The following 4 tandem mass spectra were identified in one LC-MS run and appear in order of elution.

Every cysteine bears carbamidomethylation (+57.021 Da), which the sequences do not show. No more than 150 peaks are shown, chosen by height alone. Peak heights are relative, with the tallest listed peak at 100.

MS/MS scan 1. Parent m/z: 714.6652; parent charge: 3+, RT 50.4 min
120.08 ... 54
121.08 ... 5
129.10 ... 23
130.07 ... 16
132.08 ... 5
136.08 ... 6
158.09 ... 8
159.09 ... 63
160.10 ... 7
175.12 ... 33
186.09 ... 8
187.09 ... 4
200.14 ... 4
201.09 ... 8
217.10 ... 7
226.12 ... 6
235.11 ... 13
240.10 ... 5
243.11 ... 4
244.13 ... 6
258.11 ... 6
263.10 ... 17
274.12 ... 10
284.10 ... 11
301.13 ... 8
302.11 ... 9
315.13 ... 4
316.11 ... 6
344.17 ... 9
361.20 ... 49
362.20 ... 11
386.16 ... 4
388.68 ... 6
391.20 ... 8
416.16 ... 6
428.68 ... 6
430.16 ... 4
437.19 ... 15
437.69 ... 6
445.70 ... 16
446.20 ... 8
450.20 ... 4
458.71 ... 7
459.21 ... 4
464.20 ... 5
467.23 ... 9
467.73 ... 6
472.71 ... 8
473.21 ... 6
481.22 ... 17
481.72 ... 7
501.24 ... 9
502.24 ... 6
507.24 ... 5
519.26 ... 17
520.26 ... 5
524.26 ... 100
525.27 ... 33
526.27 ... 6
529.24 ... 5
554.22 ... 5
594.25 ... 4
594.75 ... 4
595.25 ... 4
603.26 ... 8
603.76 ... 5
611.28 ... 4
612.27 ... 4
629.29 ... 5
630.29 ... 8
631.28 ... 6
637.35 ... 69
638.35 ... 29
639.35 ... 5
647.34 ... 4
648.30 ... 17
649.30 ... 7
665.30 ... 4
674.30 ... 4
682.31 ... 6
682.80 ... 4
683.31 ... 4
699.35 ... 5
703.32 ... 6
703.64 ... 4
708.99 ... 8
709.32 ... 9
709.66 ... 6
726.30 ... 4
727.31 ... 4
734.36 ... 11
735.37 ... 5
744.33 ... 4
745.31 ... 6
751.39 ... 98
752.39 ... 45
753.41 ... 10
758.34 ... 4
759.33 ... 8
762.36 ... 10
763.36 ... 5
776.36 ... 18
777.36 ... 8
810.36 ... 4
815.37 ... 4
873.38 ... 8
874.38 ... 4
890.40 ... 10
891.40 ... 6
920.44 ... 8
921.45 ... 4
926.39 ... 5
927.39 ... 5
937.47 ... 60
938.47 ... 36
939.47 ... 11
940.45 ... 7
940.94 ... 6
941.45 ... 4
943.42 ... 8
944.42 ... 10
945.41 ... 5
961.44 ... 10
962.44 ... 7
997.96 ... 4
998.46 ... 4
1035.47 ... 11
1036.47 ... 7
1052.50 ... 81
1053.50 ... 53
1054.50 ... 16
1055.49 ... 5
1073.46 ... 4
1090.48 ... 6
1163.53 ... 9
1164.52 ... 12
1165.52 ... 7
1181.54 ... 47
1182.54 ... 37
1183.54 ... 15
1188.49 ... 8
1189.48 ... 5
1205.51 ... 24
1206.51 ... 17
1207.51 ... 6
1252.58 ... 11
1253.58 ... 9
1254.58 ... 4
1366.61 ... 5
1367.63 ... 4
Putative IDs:
1. FDKQEQNAEDWNLYWR	firm, 99%
Mods: none | Matched intensity: 86% | Protein match: Probable tubulin polyglutamylase TTLL2 (TTLL2, Q9BWV7)
Assigned peaks:
ion	m/z
y1	175.12
y2	361.20
y3	524.26
y4	637.35
y5	751.39
y6	937.47
y7	1052.50
y8	1181.54
y9	1252.58
y10	1366.61
y14(2+)	940.45
y15(2+)	997.96
b2	263.10
b3	391.20
b4	519.26
b5	648.30
b6	776.36
b6(2+)	388.68
b7	890.40
b7(2+)	445.70
b8	961.44
b8(2+)	481.22
b9	1090.48
b10	1205.51
b10(2+)	603.26
y1-NH3	158.09
y2-NH3	344.17
y3-NH3	507.24
y5-NH3	734.36
y6-NH3	920.44
y7-NH3	1035.47
y8-H2O	1163.53
y8-NH3	1164.52
b4-H2O	501.24
b5-H2O	630.29
b6-NH3	759.33
b7-NH3	873.38
b7-NH3(2+)	437.19
b8-NH3	944.42
b8-NH3(2+)	472.71
b9-NH3	1073.46
b10-NH3	1188.49
b10-H2O(2+)	594.25
b10-NH3(2+)	594.75
a2	235.11
parent-NH3(3+)	708.99
NA internal	186.09
AE internal	201.09
QE-H2O internal	240.10
QN internal	243.11
DK internal	244.13
QE internal	258.11
DW-CO internal	274.12
WN internal	301.13
DW internal	302.11
NAE internal	315.13
AED internal	316.11
DWN internal	416.16
NAED internal	430.16
DWNL internal	529.24
immonium F	120.08
immonium Y	136.08
immonium W	159.09
immonium F iso1	121.08
immonium W iso1	160.10
y2 iso1	362.20
b7-NH3(2+) iso1	437.69
b7(2+) iso1	446.20
b8-NH3(2+) iso1	473.21
b8(2+) iso1	481.72
b4 iso1	520.26
y3 iso1	525.27
y3 iso2	526.27
b10-NH3(2+) iso1	595.25
b10(2+) iso1	603.76
y4 iso1	638.35
y4 iso2	639.35
b5 iso1	649.30
parent-NH3(3+) iso1	709.32
parent-NH3(3+) iso2	709.66
y5-NH3 iso1	735.37
y5 iso1	752.39
b6 iso1	777.36
b7-NH3 iso1	874.38
b7 iso1	891.40
y6-NH3 iso1	921.45
y6 iso1	938.47
y6 iso2	939.47
y14(2+) iso1	940.94
y14(2+) iso2	941.45
b8-NH3 iso1	945.41
b8 iso1	962.44
y15(2+) iso1	998.46
y7-NH3 iso1	1036.47
y7 iso1	1053.50
y7 iso2	1054.50
y8-NH3 iso1	1165.52
y8 iso1	1182.54
y8 iso2	1183.54
b10-NH3 iso1	1189.48
b10 iso1	1206.51
b10 iso2	1207.51
y9 iso1	1253.58
y9 iso2	1254.58

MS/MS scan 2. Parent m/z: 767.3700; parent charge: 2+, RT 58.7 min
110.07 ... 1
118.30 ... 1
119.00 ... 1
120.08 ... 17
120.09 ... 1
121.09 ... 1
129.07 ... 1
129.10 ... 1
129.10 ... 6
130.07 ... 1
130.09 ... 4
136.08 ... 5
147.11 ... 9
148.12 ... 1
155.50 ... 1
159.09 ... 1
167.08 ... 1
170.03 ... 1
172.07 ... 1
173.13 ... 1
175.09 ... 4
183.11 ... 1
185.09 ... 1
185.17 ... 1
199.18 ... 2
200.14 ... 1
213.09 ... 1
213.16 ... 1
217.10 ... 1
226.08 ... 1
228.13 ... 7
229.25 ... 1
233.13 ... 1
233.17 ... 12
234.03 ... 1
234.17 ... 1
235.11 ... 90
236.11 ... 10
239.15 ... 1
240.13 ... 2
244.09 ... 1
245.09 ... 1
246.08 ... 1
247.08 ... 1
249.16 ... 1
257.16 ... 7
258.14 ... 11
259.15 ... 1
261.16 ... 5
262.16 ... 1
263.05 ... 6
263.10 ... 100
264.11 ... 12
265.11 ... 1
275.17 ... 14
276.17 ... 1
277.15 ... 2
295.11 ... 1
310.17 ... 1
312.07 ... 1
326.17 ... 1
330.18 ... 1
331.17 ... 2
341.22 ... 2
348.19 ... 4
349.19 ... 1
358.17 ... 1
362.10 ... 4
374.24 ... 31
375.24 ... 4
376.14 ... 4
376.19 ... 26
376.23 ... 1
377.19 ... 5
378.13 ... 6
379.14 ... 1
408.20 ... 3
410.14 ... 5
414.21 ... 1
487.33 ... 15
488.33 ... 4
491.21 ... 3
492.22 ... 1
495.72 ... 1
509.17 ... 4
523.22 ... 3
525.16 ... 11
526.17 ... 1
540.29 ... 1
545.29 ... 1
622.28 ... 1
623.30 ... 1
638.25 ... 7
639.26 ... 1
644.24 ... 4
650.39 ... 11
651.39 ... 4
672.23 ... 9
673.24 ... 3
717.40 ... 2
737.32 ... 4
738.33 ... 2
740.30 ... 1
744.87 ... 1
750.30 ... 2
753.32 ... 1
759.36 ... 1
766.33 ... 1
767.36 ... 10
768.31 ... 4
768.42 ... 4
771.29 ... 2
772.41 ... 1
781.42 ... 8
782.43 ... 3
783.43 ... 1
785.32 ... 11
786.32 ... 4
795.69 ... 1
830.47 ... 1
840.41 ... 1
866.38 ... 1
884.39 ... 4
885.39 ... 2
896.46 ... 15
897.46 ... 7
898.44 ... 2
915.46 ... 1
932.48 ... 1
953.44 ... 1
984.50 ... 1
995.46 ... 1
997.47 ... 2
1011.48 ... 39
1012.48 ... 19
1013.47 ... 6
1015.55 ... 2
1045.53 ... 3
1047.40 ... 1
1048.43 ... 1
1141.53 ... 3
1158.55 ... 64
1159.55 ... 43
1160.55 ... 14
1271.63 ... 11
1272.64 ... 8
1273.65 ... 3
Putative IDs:
1. DFIFDDMYIVQK	firm, 99%
Mods: none | Matched intensity: 80% | Protein match: Probable tubulin polyglutamylase TTLL2 (TTLL2, Q9BWV7)
Assigned peaks:
ion	m/z
y1	147.11
y2	275.17
y3	374.24
y4	487.33
y5	650.39
y6	781.42
y7	896.46
y8	1011.48
y9	1158.55
y10	1271.63
b2	263.10
b3	376.19
y1-H2O	129.10
y1-NH3	130.09
y2-H2O	257.16
y2-NH3	258.14
y9-NH3	1141.53
b3-H2O	358.17
a2	235.11
a3	348.19
IV-CO internal	185.17
VQ-CO internal	200.14
IV internal	213.16
VQ internal	228.13
FI-CO internal	233.17
DM internal	247.08
YI-CO internal	249.16
FI internal	261.16
YI internal	277.15
MY internal	295.11
IVQ internal	341.22
DDM internal	362.10
FDD internal	378.13
MYI internal	408.20
DMY internal	410.14
IFDD internal	491.21
FDDM internal	509.17
DMYI internal	523.22
DDMY internal	525.16
immonium F	120.08
immonium Y	136.08
immonium F iso1	121.09
y1 iso1	148.12
FI-CO internal iso1	234.17
a2 iso1	236.11
y2-NH3 iso1	259.15
FI internal iso1	262.16
b2 iso1	264.11
b2 iso2	265.11
y2 iso1	276.17
a3 iso1	349.19
y3 iso1	375.24
b3 iso1	377.19
FDD internal iso1	379.14
y4 iso1	488.33
IFDD internal iso1	492.22
y5 iso1	651.39
y6 iso1	782.43
y6 iso2	783.43
y7 iso1	897.46
y8 iso1	1012.48
y9 iso1	1159.55
y9 iso2	1160.55

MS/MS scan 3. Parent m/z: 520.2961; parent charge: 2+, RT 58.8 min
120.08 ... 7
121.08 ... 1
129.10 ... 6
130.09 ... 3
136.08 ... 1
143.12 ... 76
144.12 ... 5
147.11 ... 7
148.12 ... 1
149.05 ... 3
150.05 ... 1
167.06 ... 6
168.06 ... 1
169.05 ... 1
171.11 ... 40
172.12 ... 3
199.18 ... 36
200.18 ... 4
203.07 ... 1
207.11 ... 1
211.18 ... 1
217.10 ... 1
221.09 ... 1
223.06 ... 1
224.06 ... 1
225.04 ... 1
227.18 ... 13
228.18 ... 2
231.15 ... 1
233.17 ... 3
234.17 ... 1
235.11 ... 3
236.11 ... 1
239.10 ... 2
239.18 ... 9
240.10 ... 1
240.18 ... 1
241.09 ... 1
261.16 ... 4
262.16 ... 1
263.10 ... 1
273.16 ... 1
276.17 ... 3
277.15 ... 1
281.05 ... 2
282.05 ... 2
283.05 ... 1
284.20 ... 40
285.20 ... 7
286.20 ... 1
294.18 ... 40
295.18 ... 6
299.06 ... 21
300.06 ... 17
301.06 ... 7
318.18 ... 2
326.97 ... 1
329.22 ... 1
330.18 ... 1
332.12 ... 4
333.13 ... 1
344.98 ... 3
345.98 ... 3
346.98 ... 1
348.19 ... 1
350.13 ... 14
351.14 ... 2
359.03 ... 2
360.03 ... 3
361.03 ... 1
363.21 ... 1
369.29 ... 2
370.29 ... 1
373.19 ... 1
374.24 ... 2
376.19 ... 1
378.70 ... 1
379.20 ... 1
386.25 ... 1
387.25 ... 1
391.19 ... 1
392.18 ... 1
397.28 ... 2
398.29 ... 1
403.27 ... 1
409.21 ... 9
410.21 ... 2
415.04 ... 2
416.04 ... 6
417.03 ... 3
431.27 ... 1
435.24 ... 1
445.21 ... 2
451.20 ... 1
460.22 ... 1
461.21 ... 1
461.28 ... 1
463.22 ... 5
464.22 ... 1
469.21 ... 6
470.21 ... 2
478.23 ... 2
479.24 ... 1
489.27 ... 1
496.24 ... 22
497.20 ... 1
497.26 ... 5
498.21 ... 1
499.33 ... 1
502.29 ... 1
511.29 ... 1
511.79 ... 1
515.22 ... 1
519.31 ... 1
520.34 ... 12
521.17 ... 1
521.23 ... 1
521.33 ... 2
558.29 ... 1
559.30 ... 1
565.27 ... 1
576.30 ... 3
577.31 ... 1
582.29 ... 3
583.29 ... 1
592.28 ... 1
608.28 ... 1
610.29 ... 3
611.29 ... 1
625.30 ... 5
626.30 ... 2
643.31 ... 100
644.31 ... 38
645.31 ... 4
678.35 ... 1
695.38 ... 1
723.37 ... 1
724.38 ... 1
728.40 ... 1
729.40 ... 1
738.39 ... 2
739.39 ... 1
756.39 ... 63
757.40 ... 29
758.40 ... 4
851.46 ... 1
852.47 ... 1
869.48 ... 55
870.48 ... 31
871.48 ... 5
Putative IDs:
1. GILIFSDFK	firm, 99%
Mods: none | Matched intensity: 81% | Protein match: Probable tubulin polyglutamylase TTLL2 (TTLL2, Q9BWV7)
Assigned peaks:
ion	m/z
y1	147.11
y2	294.18
y3	409.21
y4	496.24
y5	643.31
y6	756.39
y6(2+)	378.70
y7	869.48
y7(2+)	435.24
b2	171.11
b3	284.20
b4	397.28
y1-H2O	129.10
y1-NH3	130.09
y2-H2O	276.17
y2-NH3	277.15
y3-H2O	391.19
y3-NH3	392.18
y4-H2O	478.23
y5-H2O	625.30
y6-H2O	738.39
y7-H2O	851.46
b7-H2O	728.40
a2	143.12
a4	369.29
parent-H2O(2+)	511.29
IL-CO internal	199.18
SD internal	203.07
FS-CO internal	207.11
FS-H2O internal	217.10
IL internal	227.18
IF-CO internal	233.17
FS internal	235.11
IF internal	261.16
DF internal	263.10
IFS-H2O internal	330.18
FSD-H2O internal	332.12
IFS internal	348.19
FSD internal	350.13
LIF internal	374.24
LIFS internal	461.28
IFSD internal	463.22
immonium F	120.08
immonium F iso1	121.08
a2 iso1	144.12
y1 iso1	148.12
b2 iso1	172.12
IL-CO internal iso1	200.18
IL internal iso1	228.18
IF-CO internal iso1	234.17
FS internal iso1	236.11
IF internal iso1	262.16
b3 iso1	285.20
b3 iso2	286.20
y2 iso1	295.18
FSD-H2O internal iso1	333.13
FSD internal iso1	351.14
a4 iso1	370.29
y6(2+) iso1	379.20
b4 iso1	398.29
y3 iso1	410.21
IFSD internal iso1	464.22
parent-H2O(2+) iso1	511.79
y5-H2O iso1	626.30
y5 iso1	644.31
y5 iso2	645.31
b7-H2O iso1	729.40
y6-H2O iso1	739.39
y6 iso1	757.40
y6 iso2	758.40
y7-H2O iso1	852.47
y7 iso1	870.48
y7 iso2	871.48

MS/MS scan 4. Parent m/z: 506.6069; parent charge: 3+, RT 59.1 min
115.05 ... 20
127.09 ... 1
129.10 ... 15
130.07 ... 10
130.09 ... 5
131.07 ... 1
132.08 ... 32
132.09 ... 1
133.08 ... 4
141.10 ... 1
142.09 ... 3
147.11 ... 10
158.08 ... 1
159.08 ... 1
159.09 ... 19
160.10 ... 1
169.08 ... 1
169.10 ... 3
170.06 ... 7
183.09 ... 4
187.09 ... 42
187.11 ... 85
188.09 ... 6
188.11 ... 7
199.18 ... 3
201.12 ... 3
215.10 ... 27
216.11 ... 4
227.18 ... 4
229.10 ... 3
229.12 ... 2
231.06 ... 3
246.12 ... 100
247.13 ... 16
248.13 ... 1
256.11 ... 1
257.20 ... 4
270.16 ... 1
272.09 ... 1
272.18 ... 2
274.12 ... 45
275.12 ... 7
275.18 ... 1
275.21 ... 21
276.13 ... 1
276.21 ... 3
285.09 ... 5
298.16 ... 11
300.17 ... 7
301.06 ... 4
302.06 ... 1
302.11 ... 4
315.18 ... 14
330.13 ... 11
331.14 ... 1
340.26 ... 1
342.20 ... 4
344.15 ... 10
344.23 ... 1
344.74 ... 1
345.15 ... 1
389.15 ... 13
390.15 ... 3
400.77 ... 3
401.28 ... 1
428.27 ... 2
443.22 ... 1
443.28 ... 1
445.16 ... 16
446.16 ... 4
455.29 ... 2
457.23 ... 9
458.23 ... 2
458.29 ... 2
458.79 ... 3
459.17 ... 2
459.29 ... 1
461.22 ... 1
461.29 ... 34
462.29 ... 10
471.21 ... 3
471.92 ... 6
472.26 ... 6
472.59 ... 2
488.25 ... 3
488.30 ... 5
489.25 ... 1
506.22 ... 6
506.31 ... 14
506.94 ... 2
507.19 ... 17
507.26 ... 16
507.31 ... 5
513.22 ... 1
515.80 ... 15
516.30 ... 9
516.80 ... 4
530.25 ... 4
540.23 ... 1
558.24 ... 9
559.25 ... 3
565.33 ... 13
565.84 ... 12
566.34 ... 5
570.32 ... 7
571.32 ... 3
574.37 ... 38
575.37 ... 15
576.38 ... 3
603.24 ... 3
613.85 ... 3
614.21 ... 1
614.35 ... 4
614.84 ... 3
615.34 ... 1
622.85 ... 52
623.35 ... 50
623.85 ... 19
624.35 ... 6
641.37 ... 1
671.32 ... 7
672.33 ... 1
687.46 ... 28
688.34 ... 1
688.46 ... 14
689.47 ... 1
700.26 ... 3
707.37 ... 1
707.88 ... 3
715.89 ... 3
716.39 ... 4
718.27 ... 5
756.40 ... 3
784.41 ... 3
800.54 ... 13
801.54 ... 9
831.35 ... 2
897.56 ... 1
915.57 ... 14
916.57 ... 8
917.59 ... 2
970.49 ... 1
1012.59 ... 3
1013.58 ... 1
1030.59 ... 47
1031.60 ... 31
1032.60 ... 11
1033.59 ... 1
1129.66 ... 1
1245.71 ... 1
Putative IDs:
1. SWDVDDLLLWKK	firm, 99%
Mods: none | Matched intensity: 76% | Protein match: Probable tubulin polyglutamylase TTLL2 (TTLL2, Q9BWV7)
Assigned peaks:
ion	m/z
y1	147.11
y2	275.21
y3	461.29
y4	574.37
y5	687.46
y5(2+)	344.23
y6	800.54
y6(2+)	400.77
y7	915.57
y7(2+)	458.29
y8	1030.59
y8(2+)	515.80
y9	1129.66
y9(2+)	565.33
y10(2+)	622.85
y11(2+)	715.89
b2	274.12
b3	389.15
b5	603.24
b6	718.27
b7	831.35
y1-H2O	129.10
y1-NH3	130.09
y2-H2O	257.20
y3-H2O	443.28
y7-H2O	897.56
y8-H2O	1012.59
y8-NH3	1013.58
y10-H2O(2+)	613.85
y11-NH3(2+)	707.37
b2-H2O	256.11
b6-H2O	700.26
a2	246.12
DV-CO internal	187.11
LL-CO internal	199.18
DL-CO internal	201.12
DV internal	215.10
LL internal	227.18
DL internal	229.12
DD internal	231.06
LW-CO internal	272.18
LW internal	300.17
WD internal	302.11
WK internal	315.18
DVD internal	330.13
LLL internal	340.26
DLL internal	342.20
DDL internal	344.15
LWK internal	428.27
VDDL internal	443.22
DVDD internal	445.16
DLLL internal	455.29
DDLL internal	457.23
immonium W	159.09
immonium W iso1	160.10
DV-CO internal iso1	188.11
DV internal iso1	216.11
a2 iso1	247.13
a2 iso2	248.13
b2 iso1	275.12
b2 iso2	276.13
y2 iso1	276.21
DVD internal iso1	331.14
DDL internal iso1	345.15
b3 iso1	390.15
y6(2+) iso1	401.28
DVDD internal iso1	446.16
DDLL internal iso1	458.23
y3 iso1	462.29
y8(2+) iso1	516.30
y8(2+) iso2	516.80
y9(2+) iso1	565.84
y9(2+) iso2	566.34
y4 iso1	575.37
y4 iso2	576.38
y10-H2O(2+) iso1	614.35
y10(2+) iso1	623.35
y10(2+) iso2	623.85
y10(2+) iso3	624.35
y5 iso1	688.46
y11(2+) iso1	716.39
y6 iso1	801.54
y7 iso1	916.57
y8 iso1	1031.60
y8 iso2	1032.60

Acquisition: Sample source (organism): Homo sapiens. Proteolysis was carried out with trypsin. Spectra were acquired by HCD fragmentation.